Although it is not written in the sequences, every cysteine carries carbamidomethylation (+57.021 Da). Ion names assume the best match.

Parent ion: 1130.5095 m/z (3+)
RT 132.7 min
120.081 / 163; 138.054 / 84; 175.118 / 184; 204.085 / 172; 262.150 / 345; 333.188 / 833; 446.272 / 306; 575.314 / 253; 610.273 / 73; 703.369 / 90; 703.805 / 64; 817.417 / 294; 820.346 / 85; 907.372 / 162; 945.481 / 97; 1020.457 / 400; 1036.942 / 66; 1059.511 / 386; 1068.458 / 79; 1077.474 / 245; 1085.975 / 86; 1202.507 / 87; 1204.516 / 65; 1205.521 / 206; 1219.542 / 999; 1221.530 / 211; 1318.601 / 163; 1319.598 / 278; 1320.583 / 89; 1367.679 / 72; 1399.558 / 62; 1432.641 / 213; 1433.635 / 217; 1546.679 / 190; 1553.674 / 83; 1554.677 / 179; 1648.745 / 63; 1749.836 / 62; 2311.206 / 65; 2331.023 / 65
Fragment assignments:
* 175.118 = y1
* 262.150 = y2
* 333.188 = y3
* 446.272 = y4
* 575.314 = y5
* 703.369 = y6
* 817.417 = y7
* 945.481 = y8
* 1059.511 = y9
* 1219.542 = y10
* 610.273 = y10 2+
* 1318.601 = y11
* 1432.641 = y12
* 1546.679 = y13
* 820.346 = b7
* 907.372 = b8
* 1020.457 = b9
* 1077.474 = b10
* 1205.521 = b11
* 1319.598 = b12
* 703.805 = b13 2+
* 1553.674 = b14
* 1202.507 = y10-NH3
* 120.081 = immonium F
* 1433.635 = y12 isotope
* 1554.677 = b14 isotope
Matches:
1) KFDEGENSLGQNSFSTTNNVCNQNQEIASR with an M+1 precursor, very likely, 85%
2) something else, long shot, 15%
Modified residues: only the fixed ones; Formula: C137H214N44O55S; Monoisotopic mass: 3387.5022 Da; Share of listed intensity explained: 84%; Protein match: Membrane-bound glycerophospholipid O-acyltransferase 2 (MBOAT2, Q6ZWT7); Residues: 485-514; Organism: Homo sapiens; Order not fixed by the main ion series: K1-N7, S15-T17

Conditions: Sample from Homo sapiens. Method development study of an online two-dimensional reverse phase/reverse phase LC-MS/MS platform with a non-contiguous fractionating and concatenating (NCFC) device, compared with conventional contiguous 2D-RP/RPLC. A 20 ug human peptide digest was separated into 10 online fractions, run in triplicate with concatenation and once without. Digested with trypsin. The experiment used HCD for fragmentation.